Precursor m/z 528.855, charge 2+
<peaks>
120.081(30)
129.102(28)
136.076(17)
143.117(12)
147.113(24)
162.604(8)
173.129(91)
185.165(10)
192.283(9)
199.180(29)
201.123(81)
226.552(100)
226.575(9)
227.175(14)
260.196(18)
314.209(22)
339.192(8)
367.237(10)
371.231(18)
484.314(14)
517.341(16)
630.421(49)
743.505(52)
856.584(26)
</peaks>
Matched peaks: 147.113 [y1 +K], 260.196 [y2 +L], 517.341 [y5 +SAV], 630.421 [y6 +I], 743.505 [y7 +I], 856.584 [y8 +I], 201.123 [b2 +SL], 314.209 [b3 +I], 129.102 [y1-H2O], 173.129 [a2], 199.180 [int(LI-CO)], 227.175 [int(LI)], 371.231 [int(ISAV)]
Candidate: SLIIISAVLK, 99%
PTMs: none
Chemical formula: C50H93N11O13
Calculated mass: 1055.6954 Da
Explained intensity: 67%
Backbone bonds with an ion: 6 of 9
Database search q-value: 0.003
Protein: UDP-N-acetylenolpyruvoylglucosamine reductase (murB, A0ABX5QQH3)
Location: 192-201
Precursor neutral mass: 1055.695 Da

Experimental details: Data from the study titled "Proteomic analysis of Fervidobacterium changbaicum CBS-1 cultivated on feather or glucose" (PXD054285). The sample originates from Fervidobacterium changbaicum. Recorded for this sample: strain: CBS-1; genome: CP026721. The protease used was trypsin. Mass spectrometer used: Orbitrap Exploris 480.